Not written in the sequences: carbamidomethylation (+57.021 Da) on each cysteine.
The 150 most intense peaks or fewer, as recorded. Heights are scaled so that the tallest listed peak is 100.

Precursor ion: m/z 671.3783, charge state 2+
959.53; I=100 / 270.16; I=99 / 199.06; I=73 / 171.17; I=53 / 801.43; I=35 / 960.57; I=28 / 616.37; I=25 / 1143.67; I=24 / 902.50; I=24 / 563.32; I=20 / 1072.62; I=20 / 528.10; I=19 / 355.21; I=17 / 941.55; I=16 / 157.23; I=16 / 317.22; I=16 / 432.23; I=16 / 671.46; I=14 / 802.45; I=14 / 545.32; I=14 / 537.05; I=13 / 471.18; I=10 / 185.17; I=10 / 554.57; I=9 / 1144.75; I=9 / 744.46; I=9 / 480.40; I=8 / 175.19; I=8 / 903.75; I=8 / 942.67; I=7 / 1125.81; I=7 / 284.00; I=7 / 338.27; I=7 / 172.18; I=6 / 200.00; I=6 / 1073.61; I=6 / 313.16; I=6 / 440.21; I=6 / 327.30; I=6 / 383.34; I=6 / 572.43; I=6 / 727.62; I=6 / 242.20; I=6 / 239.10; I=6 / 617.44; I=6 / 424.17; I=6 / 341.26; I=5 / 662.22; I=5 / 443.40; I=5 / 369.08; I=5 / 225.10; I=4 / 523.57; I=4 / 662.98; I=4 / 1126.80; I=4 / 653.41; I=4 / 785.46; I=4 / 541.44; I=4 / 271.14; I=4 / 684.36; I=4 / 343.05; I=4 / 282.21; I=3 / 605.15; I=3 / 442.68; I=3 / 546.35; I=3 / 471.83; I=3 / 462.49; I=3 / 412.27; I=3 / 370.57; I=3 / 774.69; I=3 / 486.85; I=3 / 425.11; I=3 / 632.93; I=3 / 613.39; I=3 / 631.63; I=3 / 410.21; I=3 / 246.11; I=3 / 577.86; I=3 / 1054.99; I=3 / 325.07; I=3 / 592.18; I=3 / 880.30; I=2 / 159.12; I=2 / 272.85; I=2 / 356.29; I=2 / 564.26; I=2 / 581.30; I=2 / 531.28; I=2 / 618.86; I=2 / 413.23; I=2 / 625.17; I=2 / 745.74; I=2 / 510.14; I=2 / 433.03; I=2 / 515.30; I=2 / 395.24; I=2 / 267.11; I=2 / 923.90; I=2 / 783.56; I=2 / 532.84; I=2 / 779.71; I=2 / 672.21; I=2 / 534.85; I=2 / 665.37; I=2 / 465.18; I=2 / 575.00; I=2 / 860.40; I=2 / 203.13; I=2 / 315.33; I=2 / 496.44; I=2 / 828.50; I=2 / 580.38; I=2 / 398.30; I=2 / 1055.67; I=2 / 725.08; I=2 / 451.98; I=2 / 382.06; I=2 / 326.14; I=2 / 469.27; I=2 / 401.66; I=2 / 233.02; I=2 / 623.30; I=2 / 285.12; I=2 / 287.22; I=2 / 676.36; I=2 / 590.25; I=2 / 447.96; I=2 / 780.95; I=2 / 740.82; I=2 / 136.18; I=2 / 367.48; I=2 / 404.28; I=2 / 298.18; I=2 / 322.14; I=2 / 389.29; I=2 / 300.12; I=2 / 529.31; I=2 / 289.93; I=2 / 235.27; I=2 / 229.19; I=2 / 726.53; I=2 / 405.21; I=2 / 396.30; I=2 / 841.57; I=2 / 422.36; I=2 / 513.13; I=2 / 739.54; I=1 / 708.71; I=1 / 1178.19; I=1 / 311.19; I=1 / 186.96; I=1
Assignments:
y1: 175.19
y2: 246.11
y3: 317.22
y4: 432.23
y5: 545.32
y6: 616.37
y7: 744.46
y8: 801.43
y9: 902.50
y10: 959.53
y10^2: 480.40
y11: 1072.62
y11^2: 537.05
y12: 1143.67
b2: 199.06
b3: 270.16
b4: 383.34
b5: 440.21
b6: 541.44
y1-18: 157.23
y10-18: 941.55
y12-18^2: 563.32
a2: 171.17
a3: 242.20
a4: 355.21
a5: 412.27
y5+i: 546.35
y6+i: 617.44
y8+i: 802.45
y10-18+i: 942.67
y10+i: 960.57
y11+i: 1073.61
y12+i: 1144.75
What it could be: {"VVALGTGQALDAAR": "99%"}
Calculated mass: 1340.7412 Da; Error: +0.6 ppm; Explained intensity: 65%; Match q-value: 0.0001; Neutral mass: 1340.742 Da; Order not shown by the fragments: none

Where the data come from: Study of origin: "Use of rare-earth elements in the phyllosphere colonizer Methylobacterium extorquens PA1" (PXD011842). The sample derives from Methylorubrum extorquens PA1. Experimental condition: strain: PA1; material: bacterial cells; setting: in planta (Arabidopsis thaliana phyllosphere). The digesting enzyme was trypsin. The mass spectrometer used was Orbitrap Fusion, with HCD as the fragmentation method. Low-resolution MS/MS; allow 0.5 m/z on fragment masses.